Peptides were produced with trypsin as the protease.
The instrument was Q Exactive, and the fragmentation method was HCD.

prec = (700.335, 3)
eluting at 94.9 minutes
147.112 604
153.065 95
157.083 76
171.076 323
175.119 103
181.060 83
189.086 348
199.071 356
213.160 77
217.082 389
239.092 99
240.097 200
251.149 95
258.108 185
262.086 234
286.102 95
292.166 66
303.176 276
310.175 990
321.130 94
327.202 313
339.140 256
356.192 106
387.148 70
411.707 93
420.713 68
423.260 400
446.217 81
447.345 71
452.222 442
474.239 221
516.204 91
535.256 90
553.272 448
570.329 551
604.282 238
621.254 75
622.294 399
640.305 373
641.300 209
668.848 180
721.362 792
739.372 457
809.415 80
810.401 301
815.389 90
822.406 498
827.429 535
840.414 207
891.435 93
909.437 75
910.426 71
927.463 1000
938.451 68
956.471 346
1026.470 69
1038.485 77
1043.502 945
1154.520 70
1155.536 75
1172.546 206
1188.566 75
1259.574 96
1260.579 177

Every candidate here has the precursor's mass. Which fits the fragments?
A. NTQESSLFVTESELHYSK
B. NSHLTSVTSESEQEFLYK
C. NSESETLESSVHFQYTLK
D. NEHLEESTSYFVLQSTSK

Answer: B
Matched b and y fragment ions: 1 for A, 16 for B, 1 for C and 1 for D.

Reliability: near certain
Explained peaks: 147.112 -> y1; 171.076 -> internal TS-18; 189.086 -> internal TS; 199.071 -> internal SE-18; 217.082 -> internal SE; 240.097 -> internal EQ-18; 251.149 -> internal HL; 258.108 -> internal EQ; 292.166 -> y2-18; 310.175 -> y2; 321.130 -> b3-18; 339.140 -> b3; 387.148 -> internal EQE; 411.707 -> b8-18^2; 420.713 -> b8^2; 423.260 -> y3; 452.222 -> b4; 535.256 -> b5-18; 553.272 -> b5; 570.329 -> y4; 622.294 -> b6-18; 640.305 -> b6; 721.362 -> b7-18; 739.372 -> b7; 809.415 -> y6-18; 810.401 -> y6-17; 815.389 -> y14-18^2; 822.406 -> b8-18; 827.429 -> y6; 840.414 -> b8; 909.437 -> b9-18; 910.426 -> b9-17; 938.451 -> y7-18; 956.471 -> y7; 1026.470 -> y8-17; 1038.485 -> b10-18; 1043.502 -> y8; 1172.546 -> y9; 1259.574 -> y10